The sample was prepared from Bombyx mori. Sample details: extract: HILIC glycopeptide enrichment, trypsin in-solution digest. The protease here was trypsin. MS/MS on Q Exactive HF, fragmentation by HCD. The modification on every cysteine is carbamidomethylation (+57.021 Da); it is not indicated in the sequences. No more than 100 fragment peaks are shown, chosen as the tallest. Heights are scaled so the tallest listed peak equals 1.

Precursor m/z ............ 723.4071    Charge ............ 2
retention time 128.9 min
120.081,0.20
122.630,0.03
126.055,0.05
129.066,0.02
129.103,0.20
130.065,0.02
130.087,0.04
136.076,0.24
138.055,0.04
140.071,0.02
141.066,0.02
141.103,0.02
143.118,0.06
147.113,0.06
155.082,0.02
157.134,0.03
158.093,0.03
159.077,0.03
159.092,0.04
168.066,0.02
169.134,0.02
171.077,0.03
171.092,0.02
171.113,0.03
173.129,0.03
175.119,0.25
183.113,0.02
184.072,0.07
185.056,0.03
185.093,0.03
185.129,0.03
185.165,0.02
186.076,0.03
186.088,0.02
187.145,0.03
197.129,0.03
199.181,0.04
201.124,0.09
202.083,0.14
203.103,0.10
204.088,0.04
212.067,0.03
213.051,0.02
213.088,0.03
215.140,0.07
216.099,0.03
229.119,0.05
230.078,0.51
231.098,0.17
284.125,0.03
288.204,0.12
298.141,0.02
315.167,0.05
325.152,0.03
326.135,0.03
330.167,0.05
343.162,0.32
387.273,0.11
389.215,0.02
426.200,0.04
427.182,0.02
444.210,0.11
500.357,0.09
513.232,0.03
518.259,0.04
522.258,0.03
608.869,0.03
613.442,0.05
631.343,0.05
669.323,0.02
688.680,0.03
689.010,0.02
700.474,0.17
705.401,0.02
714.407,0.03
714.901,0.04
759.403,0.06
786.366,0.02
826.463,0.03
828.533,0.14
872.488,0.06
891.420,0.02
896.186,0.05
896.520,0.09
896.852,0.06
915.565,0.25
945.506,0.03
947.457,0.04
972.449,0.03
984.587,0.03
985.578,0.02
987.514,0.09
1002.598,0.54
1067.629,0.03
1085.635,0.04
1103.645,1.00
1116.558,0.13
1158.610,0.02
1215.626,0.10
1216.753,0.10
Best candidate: NDITSSQSLLVIR
P(correct): 99%
Other contenders: none found
Mods: none | Elemental formula: C61H108N18O22 | Theoretical neutral mass: 1444.7886 Da | Error: +7.7 ppm | Explained intensity: 59% | Bonds covered: 11 of 12 | Source protein: Leucine-rich PPR motif-containing protein, mitochondrial (A0A8R2AKA1) | Residues: 93-105
Annotated peaks:
| m/z | ion |
|---|---|
| 1103.645 | y10 |
| 1002.598 | y9 |
| 230.078 | b2 |
| 343.162 | b3 |
| 915.565 | y8 |
| 175.119 | y1 |
| 700.474 | y6 |
| 828.533 | y7 |
| 202.083 | a2 |
| 288.204 | y2 |
| 444.210 | b4 |
| 387.273 | y3 |
| 500.357 | y4 |
| 201.124 | internal-SL |
| 215.140 | internal-IT |
| 613.442 | y5 |
| 330.167 | internal-DIT |
| 315.167 | a3 |
| 229.119 | internal-DI |
| 1085.635 | y10-H2O |
| 426.200 | b4-H2O |
| 212.067 | b2-H2O |
| 173.129 | internal-SL-CO |
| 608.869 | y11++ |
| 187.145 | internal-IT-CO |
| 197.129 | internal-IT-H2O |
| 216.099 | internal-SQ |
| 158.093 | y1-NH3 |
| 513.232 | b5-H2O |
| 326.135 | b3-NH3 |
| 325.152 | b3-H2O |
| 984.587 | y9-H2O |
| 1158.610 | b11 |
| 427.182 | b4-NH3 |
| 183.113 | internal-SL-H2O |
| 985.578 | y9-NH3 |
| 213.051 | b2-NH3 |